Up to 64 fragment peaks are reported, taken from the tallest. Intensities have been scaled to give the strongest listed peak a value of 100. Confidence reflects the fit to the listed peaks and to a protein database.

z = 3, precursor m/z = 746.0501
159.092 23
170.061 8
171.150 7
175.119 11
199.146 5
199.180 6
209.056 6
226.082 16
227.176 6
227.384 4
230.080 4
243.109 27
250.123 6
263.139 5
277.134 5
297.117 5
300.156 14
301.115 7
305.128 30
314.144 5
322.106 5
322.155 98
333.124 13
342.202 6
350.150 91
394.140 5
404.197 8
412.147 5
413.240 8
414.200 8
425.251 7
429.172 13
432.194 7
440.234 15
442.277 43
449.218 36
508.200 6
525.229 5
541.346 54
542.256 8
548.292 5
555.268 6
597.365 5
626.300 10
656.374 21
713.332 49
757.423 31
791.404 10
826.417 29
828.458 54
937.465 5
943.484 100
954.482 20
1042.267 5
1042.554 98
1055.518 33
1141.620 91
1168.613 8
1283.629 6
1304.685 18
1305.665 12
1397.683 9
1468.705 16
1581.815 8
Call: NQADLIIANDLTQISADQHR
Reliability: 99%
Other contenders: none
Mods: none | Theoretical neutral mass: 2235.1244 Da | Precursor error: +1.8 ppm | Explained intensity: 28% | Protein: Phosphopantothenate--cysteine ligase (coaB, A0A0H2ZPA4) | Protein positions: 179-198 | Residues whose order the peaks leave open: N1-Q2, Q18-H19
Labelled peaks:
ion	m/z
y1	175.119
y3	440.234
y4	555.268
y5	626.300
y6	713.332
y7	826.417
y8	954.482
y9	1055.518
y10	1168.613
y11	1283.629
y12	1397.683
y13	1468.705
y14	1581.815
y14^2	791.404
b2	243.109
b3	314.144
b4	429.172
b5	542.256
y8-NH3	937.465
b2-NH3	226.082
b3-NH3	297.117
b4-NH3	412.147
b5-NH3	525.229
internal ADL	300.156
internal AND	301.115
internal DLI	342.202
internal ADLI	413.240
internal IAND	414.200
Looks chimeric with: WYVVDATDVPLGR, charge 2, m/z 745.89; its peaks: b2 350.150, y4 442.277, b3 449.218, y5 541.346, y6 656.374, y7 757.423, y8 828.458, y9 943.484, y10 1042.554, y11 1141.620, y12 1304.685

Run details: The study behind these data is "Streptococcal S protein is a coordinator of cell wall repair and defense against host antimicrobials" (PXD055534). Sample origin: Streptococcus pneumoniae D39. Recorded for this sample: strain: D39; material: cell lysate; medium: C+Y medium; time: exponential phase (OD600 0.2); extract: GFP-Trap pull-down. Protease used: trypsin. The instrument used was Orbitrap Exploris 480.